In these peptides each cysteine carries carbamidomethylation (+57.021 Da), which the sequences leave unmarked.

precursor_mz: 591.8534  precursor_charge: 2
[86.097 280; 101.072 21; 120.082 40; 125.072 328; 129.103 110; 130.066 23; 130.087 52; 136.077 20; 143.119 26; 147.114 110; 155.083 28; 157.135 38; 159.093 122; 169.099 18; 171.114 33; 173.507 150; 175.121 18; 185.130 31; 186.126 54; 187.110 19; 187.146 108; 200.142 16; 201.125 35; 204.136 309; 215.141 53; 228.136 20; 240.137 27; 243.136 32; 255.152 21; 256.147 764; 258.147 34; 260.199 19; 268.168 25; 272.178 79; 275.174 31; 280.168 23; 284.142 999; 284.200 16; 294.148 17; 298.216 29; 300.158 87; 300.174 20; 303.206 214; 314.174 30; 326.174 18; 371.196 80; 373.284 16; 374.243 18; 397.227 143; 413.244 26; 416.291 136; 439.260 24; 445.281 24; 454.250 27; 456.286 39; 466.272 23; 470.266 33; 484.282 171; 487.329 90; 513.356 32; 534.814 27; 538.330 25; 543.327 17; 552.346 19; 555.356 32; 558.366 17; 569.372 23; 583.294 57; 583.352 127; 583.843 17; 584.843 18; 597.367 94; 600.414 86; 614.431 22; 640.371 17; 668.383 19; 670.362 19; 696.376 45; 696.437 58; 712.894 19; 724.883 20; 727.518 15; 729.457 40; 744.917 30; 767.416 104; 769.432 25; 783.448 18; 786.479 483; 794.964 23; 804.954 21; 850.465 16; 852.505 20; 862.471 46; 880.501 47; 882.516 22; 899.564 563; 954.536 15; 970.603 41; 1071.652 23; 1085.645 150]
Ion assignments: 86.10 (L/I immonium), 129.10 (y1-H2O), 130.09 (y1-NH3), 143.12 (int(LG-CO)), 147.11 (y1), 157.14 (int(LA-CO)), 159.09 (W immonium), 171.11 (int(LG)), 185.13 (int(LA)), 186.13 (y2-H2O), 187.11 (y2-NH3), 204.14 (y2), 215.14 (int(EL-CO)), 243.14 (int(EL)), 256.15 (a2), 272.18 (int(WL-CO)), 284.14 (b2), 284.20 (int(ALV)), 298.22 (int(LAL)), 300.16 (int(LGE)), 300.17 (int(WL)), 303.21 (y3), 314.17 (int(ELA)), 371.20 (int(GELA)), 397.23 (b3), 413.24 (int(LGEL)), 416.29 (y4), 454.25 (b4), 487.33 (y5), 534.81 (y10-NH3++), 543.33 (y10++), 583.29 (b5), 600.41 (y6), 668.38 (a6), 696.38 (b6), 729.46 (y7), 767.42 (b7), 786.48 (y8), 852.51 (a8), 880.50 (b8), 899.56 (y9), 1085.65 (y10)
Sequences that fit:
1. PWLGELALVGK (0.99)
PTMs: none
Chemical formula: C57H91N13O14
Explained intensity: 72%
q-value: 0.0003
Precursor neutral mass: 1181.692 Da

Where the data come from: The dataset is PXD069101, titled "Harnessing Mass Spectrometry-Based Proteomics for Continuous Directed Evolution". Taxonomy: Saccharomyces cerevisiae. Conditions of this sample: method: nano C18 LC, Orbitrap Fusion DDA, label-free. Protease for the digest: trypsin. Fragmentation method: HCD.